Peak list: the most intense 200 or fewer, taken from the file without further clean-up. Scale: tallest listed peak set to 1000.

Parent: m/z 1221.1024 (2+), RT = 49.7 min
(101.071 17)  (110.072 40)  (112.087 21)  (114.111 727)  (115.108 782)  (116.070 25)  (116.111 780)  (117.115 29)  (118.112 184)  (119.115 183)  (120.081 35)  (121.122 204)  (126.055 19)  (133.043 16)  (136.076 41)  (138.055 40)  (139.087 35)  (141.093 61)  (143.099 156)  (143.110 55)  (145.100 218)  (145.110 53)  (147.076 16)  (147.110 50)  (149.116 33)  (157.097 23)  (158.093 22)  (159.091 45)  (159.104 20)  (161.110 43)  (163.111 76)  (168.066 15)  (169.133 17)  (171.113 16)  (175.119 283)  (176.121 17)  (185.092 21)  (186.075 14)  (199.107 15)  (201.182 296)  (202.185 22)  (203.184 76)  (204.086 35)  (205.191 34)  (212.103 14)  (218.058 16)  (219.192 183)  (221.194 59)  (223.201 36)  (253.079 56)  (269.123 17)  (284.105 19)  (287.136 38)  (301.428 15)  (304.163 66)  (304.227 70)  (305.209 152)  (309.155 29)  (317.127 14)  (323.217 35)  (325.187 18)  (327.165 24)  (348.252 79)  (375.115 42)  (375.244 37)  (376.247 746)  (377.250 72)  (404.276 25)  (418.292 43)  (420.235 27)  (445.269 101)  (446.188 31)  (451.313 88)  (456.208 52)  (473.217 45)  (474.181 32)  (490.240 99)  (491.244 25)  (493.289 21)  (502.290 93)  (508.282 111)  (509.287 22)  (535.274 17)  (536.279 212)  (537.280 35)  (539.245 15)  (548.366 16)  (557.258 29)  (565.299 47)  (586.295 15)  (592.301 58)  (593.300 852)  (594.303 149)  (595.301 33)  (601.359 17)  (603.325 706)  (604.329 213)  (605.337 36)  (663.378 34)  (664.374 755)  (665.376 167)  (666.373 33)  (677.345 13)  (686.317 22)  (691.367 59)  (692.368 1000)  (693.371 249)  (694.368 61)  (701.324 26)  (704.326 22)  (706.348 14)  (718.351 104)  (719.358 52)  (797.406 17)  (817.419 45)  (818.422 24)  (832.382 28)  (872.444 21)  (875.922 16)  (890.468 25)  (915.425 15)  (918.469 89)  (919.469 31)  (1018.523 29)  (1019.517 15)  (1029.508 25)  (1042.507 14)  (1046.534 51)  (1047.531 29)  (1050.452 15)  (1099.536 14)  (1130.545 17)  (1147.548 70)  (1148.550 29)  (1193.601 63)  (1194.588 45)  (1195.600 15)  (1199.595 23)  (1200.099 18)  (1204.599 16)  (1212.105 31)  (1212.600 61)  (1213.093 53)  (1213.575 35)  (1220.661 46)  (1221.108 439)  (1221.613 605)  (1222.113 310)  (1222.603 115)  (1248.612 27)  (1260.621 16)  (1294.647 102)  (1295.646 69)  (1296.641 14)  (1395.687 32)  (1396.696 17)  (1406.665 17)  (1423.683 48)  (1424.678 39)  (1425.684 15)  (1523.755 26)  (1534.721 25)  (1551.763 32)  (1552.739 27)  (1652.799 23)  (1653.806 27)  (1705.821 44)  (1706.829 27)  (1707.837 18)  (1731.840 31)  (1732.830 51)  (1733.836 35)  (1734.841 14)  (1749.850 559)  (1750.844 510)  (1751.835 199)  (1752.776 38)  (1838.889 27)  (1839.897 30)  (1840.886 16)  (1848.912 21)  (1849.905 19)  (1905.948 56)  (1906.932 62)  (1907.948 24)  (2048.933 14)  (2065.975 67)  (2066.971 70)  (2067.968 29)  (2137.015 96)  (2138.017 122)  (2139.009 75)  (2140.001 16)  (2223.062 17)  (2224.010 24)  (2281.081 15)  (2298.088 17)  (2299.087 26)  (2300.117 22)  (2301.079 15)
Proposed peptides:
1. [iTRAQ8plex]-AC[Carbamidomethyl]GVPTQETFQTVDLWER, almost certain
PTMs: an iTRAQ 8-plex tag on the N-terminus and carbamidomethylation on C2
Elemental formula: C100[13C]7H165N28[15N]O34S
Bond coverage: 17 of 17
Protein match: Transgelin (C7M84_013682, A0A423U9T8)
Organism: Penaeus vannamei
Measured neutral mass: 2440.190 Da
Order taken from the database: none
Matched peaks:
  101.071 Imm-Q
  112.087 Imm-R-NH3
  114.111 reporter ion
  115.108 reporter ion
  116.111 reporter ion
  117.115 reporter ion
  118.112 reporter ion
  119.115 reporter ion
  121.122 reporter ion
  133.043 Imm-C(cam)
  157.097 int. GV
  158.093 y1-NH3+
  159.091 Imm-W
  171.113 int. PT-CO
  175.119 y1+
  176.121 y1+ iso1
  199.107 int. PT
  218.058 int. C[Carbamidomethyl]G
  287.136 y2-NH3+
  304.163 y2+
  309.155 int. PTQ-H2O
  317.127 int. C[Carbamidomethyl]GV
  327.165 int. PTQ
  348.252 a1+
  376.247 b1+
  377.250 b1+ iso1
  456.208 int. PTQE
  473.217 y3-NH3+
  490.240 y3+
  491.244 y3+ iso1
  508.282 a2+
  509.287 a2+ iso1
  536.279 b2+
  537.280 b2+ iso1
  557.258 int. PTQET
  565.299 a3+
  586.295 y4-NH3+
  593.300 b3+
  594.303 b3+ iso1
  595.301 b3+ iso2
  603.325 y4+
  604.329 y4+ iso1
  605.337 y4+ iso2
  664.374 a4+
  665.376 a4+ iso1
  692.368 b4+
  693.371 b4+ iso1
  694.368 b4+ iso2
  701.324 y5-NH3+
  704.326 int. PTQETF
  718.351 y5+
  719.358 y5+ iso1
  817.419 y6+
  818.422 y6+ iso1
  872.444 b6-H2O+
  890.468 b6+
  918.469 y7+
  919.469 y7+ iso1
  1018.523 b7+
  1029.508 y8-NH3+
  1046.534 y8+
  1047.531 y8+ iso1
  1130.545 b8-NH3+
  1193.601 y9+
  1212.105 parent-H2O++
  1212.600 parent-NH3++
  1213.093 parent-NH3++ iso1
  1221.108 parent++
  1221.613 parent++ iso1
  1222.113 parent++ iso2
  1248.612 b9+
  1294.647 y10+
  1295.646 y10+ iso1
  1296.641 y10+ iso2
  1395.687 b10+
  1396.696 b10+ iso1
  1406.665 y11-NH3+
  1423.683 y11+
  1424.678 y11+ iso1
  1425.684 y11+ iso2
  1523.755 b11+
  1534.721 y12-NH3+
  1551.763 y12+
  1652.799 y13+
  1653.806 y13+ iso1
  1705.821 b13-H2O+
  1706.829 b13-H2O+ iso1
  1707.837 b13-H2O+ iso2
  1731.840 y14-H2O+
  1732.830 y14-NH3+
  1733.836 y14-NH3+ iso1
  1734.841 y14-NH3+ iso2
  1749.850 y14+
  1750.844 y14+ iso1
  1751.835 y14+ iso2
  1838.889 b14+
  1839.897 b14+ iso1
  1840.886 b14+ iso2
  1848.912 y15+
  1849.905 y15+ iso1
  1905.948 y16+
  2048.933 y17-NH3+
  2065.975 y17+
  2066.971 y17+ iso1
  2067.968 y17+ iso2

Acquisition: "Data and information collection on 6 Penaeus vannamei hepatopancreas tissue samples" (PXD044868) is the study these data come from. Species: Penaeus vannamei. The digesting enzyme was trypsin. Acquired on Q Exactive HF.